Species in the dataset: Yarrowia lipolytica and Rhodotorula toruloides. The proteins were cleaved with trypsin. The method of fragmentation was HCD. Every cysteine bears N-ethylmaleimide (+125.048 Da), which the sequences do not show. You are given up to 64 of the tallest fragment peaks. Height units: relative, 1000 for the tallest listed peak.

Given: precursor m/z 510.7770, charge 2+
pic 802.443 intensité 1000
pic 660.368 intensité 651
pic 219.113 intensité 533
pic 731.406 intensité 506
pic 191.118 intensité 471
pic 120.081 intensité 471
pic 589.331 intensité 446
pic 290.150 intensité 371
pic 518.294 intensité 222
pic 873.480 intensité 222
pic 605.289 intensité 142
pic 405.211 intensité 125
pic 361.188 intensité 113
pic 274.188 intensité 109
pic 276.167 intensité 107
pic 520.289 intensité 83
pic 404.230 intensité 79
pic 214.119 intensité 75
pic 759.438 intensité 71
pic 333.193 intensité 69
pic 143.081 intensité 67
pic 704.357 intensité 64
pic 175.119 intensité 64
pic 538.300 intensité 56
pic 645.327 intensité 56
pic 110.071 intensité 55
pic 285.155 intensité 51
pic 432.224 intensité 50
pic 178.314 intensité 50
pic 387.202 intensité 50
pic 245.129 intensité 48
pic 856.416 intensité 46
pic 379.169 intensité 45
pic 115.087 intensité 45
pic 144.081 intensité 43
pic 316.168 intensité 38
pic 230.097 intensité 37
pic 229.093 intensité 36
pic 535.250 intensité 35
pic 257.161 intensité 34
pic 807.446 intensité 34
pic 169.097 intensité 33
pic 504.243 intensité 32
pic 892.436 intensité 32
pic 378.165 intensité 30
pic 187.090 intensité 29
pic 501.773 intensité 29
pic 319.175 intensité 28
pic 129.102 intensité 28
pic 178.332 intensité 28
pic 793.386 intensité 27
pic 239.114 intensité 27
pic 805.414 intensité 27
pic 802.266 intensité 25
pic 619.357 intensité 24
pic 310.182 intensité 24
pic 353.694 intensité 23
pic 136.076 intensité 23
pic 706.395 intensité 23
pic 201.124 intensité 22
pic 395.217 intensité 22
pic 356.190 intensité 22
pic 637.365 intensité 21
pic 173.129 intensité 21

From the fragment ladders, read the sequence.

Precursor m/z = 510.7770, charge = 2+, neutral mass = 1019.539 Da.

y ladder, read from the C-terminal end, beginning with water plus a proton (19.018):
y1 175.119: +156.101 = R
y2 276.167: +101.048 = T
y3 405.211: +129.044 = E
y4 518.294: +113.083 = L/I
y5 589.331: +71.037 = A
y6 660.368: +71.037 = A
y7 731.406: +71.038 = A
y8 802.443: +71.037 = A
y9 873.480: +71.037 = A
Going from the last y ion to the whole peptide (MH+): 147.07 = F

Take a proton (1.007) as the start and read the b series from the N-terminus:
b2 219.113: +218.106 = a gap, perhaps A + F
b3 290.150: +71.037 = A
b4 361.188: +71.038 = A
b5 432.224: +71.036 = A

With a calculated mass of 1019.540 Da, FAAAAALETR is the matched peptide. These steps cannot tell L from I.

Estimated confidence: 0.99
Fragment matches: AA-CO internal (115.087), Imm-F (120.081), AA internal (143.081), y(1) (175.119), a(2) (191.118), AAA internal (214.119), b(2) (219.113), y(2) (276.167), AAAA internal (285.155), b(3) (290.150), a(4) (333.193), b(4) (361.188), y(3)-H2O (387.202), a(5) (404.230), y(3) (405.211), b(5) (432.224), prec-H2O^2 (501.773), y(4) (518.294), y(5) (589.331), y(6) (660.368), y(7) (731.406), y(8) (802.443), y(9) (873.480)
Another precursor seems to contribute: HTVVTVSTVTDDVR [z=3] - b(2) (239.114), y(2) (274.188), y(4) (504.243), b(5) (538.300), y(5) (605.289), b(6) (637.365), y(6) (704.357), y(8) (892.436)